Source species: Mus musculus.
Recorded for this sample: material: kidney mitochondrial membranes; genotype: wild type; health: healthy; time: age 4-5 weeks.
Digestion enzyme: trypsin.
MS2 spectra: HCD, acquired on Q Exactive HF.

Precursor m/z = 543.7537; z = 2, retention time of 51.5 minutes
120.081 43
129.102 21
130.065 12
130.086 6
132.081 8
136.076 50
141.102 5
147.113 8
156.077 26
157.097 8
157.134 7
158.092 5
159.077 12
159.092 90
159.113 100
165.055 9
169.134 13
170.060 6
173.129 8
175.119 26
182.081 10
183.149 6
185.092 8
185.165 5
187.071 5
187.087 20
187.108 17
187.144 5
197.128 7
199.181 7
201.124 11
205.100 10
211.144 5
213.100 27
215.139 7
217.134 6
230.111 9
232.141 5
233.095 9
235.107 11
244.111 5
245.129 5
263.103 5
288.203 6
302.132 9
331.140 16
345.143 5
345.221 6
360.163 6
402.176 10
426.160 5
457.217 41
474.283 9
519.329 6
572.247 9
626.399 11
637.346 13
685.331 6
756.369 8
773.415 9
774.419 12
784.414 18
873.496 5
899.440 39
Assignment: SGWAIDPFGH
Est. probability: 0.99
Elemental formula: C51H67N13O14
Precursor mass error: -0.2 ppm
Intensity explained: 31%
Backbone bonds with an ion: 7 of 9
Protein match: Alpha-mannosidase 2 (Man2a1, P27046)
Species: Mus musculus
Measured neutral mass: 1085.493 Da
Peptide ends: one end was not made by the enzyme
Stretches of unproven order: S1-W3
Peaks accounted for: 120.081 = imm(F) | 156.077 = y1 | 159.092 = imm(W) | 213.100 = y2 | 331.140 = b3 | 360.163 = y3 | 402.176 = b4 | 457.217 = y4 | 572.247 = y5 | 685.331 = y6 | 756.369 = y7